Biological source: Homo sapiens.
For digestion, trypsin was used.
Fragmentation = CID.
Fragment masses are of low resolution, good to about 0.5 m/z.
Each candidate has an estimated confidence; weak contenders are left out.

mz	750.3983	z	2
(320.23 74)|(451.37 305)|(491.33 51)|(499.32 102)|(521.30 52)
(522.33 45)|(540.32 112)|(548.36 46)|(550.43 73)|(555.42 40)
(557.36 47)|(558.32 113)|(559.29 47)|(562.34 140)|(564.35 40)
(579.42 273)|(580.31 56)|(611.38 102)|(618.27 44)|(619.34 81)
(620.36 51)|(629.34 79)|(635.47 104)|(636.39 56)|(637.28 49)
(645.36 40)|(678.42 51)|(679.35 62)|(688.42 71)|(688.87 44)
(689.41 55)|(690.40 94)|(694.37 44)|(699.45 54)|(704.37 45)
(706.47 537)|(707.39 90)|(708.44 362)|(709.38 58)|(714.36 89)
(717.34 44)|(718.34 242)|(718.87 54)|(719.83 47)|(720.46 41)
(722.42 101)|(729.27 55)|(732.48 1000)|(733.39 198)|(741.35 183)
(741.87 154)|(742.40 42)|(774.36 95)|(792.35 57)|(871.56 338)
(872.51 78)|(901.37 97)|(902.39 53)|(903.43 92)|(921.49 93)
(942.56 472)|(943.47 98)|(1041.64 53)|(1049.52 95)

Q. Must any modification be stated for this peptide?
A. Yes, this peptide has a TMTpro tag on K10.

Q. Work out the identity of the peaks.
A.
451.37	y1
521.30	y6++
540.32	b5-H2O
558.32	b5
559.29	b5 M+1
562.34	y2-NH3
579.42	y2
580.31	y2 M+1
611.38	b6-H2O
629.34	b6
690.40	y3-H2O
708.44	y3
709.38	y3 M+1
741.35	precursor-H2O++
774.36	b7-H2O
792.35	b7
871.56	y4
872.51	y4 M+1
903.43	b8-H2O
921.49	b8
942.56	y5
943.47	y5 M+1
1041.64	y6
1049.52	b9

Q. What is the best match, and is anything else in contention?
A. LDETVAYEQK(+304.21), secure, 99%

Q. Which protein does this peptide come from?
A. Rho GTPase-activating protein 25 (ARHGAP25, P42331), residues 161 to 170.

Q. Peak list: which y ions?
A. y1, y2, y3, y4, y5 and y6.